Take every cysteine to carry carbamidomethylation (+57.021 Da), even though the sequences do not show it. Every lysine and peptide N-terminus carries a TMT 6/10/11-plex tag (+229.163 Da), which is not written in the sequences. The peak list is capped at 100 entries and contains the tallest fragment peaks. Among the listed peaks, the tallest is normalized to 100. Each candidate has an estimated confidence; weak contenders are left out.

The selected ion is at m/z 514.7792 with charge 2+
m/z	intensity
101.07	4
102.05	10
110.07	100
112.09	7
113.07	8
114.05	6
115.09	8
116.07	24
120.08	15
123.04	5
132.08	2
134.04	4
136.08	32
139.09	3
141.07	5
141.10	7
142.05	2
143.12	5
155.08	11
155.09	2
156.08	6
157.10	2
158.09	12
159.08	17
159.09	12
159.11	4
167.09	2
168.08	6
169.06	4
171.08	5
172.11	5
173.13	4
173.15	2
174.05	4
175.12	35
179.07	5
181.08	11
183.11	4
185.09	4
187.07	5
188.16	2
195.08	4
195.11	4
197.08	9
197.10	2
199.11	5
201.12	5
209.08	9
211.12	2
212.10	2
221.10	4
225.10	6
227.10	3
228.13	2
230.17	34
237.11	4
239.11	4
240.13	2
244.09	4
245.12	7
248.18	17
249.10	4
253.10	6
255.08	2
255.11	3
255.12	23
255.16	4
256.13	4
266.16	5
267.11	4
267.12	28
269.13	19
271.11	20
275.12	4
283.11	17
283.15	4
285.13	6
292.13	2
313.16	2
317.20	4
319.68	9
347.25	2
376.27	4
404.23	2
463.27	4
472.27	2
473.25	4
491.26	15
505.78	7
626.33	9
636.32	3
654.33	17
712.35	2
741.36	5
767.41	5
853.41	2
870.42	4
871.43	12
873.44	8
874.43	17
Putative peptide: SSSYSIR
ID confidence: 95%
Alternative assignments: none close
Calculated monoisotopic mass: 1027.5501 Da
Mass error: -6.1 ppm
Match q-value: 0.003
Protein: Zinc finger protein 318 (Znf318, Q99PP2)
Protein positions: 291-297
Residues whose order the peaks leave open: none
Assigned peaks: 112.09 -> imm(R-NH3) | 136.08 -> imm(Y) | 158.09 -> y1-NH3 | 175.12 -> y1 | 230.17 -> intact tag | 317.20 -> b1 | 404.23 -> b2 | 463.27 -> a3 | 473.25 -> b3-H2O | 491.26 -> b3 | 505.78 -> prec-H2O++ | 626.33 -> a4 | 636.32 -> b4-H2O | 654.33 -> b4 | 712.35 -> y6 | 741.36 -> b5

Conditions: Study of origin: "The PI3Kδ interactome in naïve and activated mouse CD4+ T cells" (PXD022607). The sample originates from Mus musculus. Sample details: material: CD4+ T cell blasts; extract: streptavidin affinity purification; mixed: p110δ-AviTag vs control pull-down, unstimulated vs TCR-stimulated. The sample was digested using trypsin. Run on Q Exactive Plus, fragmented with HCD.